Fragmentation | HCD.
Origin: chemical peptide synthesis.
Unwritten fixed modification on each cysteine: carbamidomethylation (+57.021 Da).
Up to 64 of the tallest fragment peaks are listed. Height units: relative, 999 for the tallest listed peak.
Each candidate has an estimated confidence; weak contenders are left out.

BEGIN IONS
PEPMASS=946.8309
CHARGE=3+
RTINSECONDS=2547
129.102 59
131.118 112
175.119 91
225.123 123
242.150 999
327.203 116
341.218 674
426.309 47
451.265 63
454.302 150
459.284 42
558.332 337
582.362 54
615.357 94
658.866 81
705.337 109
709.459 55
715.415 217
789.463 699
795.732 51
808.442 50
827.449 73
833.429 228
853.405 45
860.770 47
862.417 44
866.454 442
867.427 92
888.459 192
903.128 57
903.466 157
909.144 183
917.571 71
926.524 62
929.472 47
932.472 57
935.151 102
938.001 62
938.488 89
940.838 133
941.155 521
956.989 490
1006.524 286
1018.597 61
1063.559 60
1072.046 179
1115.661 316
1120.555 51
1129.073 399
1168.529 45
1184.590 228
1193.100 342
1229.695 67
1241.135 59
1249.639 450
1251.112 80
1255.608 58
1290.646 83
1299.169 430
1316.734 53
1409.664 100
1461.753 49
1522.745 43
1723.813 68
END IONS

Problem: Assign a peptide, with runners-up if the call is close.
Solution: IQVLQNMVHCADLSNPTKPLQLYR
ID confidence: 99%
Alternatives: n/a

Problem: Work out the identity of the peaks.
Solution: y1 at 175.119, b2-NH3 at 225.123, b2 at 242.150, internal PTK at 327.203, b3 at 341.218, a4 at 426.309, y3 at 451.265, b4 at 454.302, y7²⁺ at 459.284, y9²⁺ at 558.332, b5 at 582.362, y10²⁺ at 615.357, y11²⁺ at 658.866, b12²⁺ at 705.337, y12²⁺ at 715.415, y6 at 789.463, y14²⁺ at 808.442, b7 at 827.449, y21³⁺ at 833.429, b15-H2O²⁺ at 853.405, b15²⁺ at 862.417, y22³⁺ at 866.454, y15²⁺ at 888.459, y7 at 917.571, b8 at 926.524, prec-H2O³⁺ at 940.838, prec-NH3³⁺ at 941.155, y16²⁺ at 956.989, y17²⁺ at 1006.524, y8 at 1018.597, b9 at 1063.559, y18²⁺ at 1072.046, y9 at 1115.661, y19-NH3²⁺ at 1120.555, y19²⁺ at 1129.073, y20-NH3²⁺ at 1184.590, y20²⁺ at 1193.100, y10 at 1229.695, y21-NH3²⁺ at 1241.135, y21²⁺ at 1249.639, y22-NH3²⁺ at 1290.646, y22²⁺ at 1299.169, y11 at 1316.734, b12 at 1409.664, b13 at 1522.745, b15 at 1723.813